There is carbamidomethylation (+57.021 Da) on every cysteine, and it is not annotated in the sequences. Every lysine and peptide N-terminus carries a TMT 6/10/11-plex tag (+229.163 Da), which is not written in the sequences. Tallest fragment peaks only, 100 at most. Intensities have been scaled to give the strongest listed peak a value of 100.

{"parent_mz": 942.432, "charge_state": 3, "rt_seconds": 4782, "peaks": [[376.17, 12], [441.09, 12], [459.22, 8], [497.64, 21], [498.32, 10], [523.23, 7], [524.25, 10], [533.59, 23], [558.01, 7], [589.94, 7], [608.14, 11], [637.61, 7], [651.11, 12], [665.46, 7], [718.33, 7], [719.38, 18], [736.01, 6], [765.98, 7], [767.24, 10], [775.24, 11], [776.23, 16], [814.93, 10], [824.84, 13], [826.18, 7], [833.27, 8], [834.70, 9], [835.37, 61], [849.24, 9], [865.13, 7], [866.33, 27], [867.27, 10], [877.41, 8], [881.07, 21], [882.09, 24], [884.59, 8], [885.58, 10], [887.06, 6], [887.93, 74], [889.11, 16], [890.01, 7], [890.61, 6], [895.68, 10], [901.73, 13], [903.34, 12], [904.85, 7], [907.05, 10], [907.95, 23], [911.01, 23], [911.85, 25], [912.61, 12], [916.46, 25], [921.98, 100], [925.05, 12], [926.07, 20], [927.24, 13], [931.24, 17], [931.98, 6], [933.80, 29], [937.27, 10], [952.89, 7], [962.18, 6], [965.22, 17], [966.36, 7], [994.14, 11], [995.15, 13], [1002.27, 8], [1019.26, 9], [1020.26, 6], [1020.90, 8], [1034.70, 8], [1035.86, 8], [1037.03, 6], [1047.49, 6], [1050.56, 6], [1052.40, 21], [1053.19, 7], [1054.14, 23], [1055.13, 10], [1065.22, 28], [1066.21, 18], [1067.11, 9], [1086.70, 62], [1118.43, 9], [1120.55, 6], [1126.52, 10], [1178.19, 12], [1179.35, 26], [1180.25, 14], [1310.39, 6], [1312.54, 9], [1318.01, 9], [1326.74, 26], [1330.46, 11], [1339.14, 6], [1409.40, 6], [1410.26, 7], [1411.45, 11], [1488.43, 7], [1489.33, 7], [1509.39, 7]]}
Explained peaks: 459.22 is y3 +FHR | 558.01 is y4 +V | 775.24 is y6 +GC | 1052.40 is y8 +YN | 608.14 is y9^2 +Y | 916.46 is y15^2 | 994.14 is b6 | 1065.22 is b7 +A | 1178.19 is b8 +L | 1409.40 is b10 +CA | 1054.14 is b16^2 | 1310.39 is a9 | 441.09 is y3-18 or b5^2 | 881.07 is b5 or y14^2 | 1066.21 is b7 iso1
Proposed peptide: TCENFLALCASNYYNGCVFHR
ID confidence: 99%
Alternative assignments: none found
Mods: only the fixed ones; Share of listed intensity explained: 15%; Protein match: Peptidyl-prolyl cis-trans isomerase-like 3 (Ppil3, Q9D6L8); Residues: 24-44

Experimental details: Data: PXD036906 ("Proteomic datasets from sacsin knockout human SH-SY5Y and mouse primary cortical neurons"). The sample was sourced from Mus musculus. Proteolysis was carried out with trypsin. Peptide fragmentation: CID. Expect fragment mass errors of up to 0.5 m/z.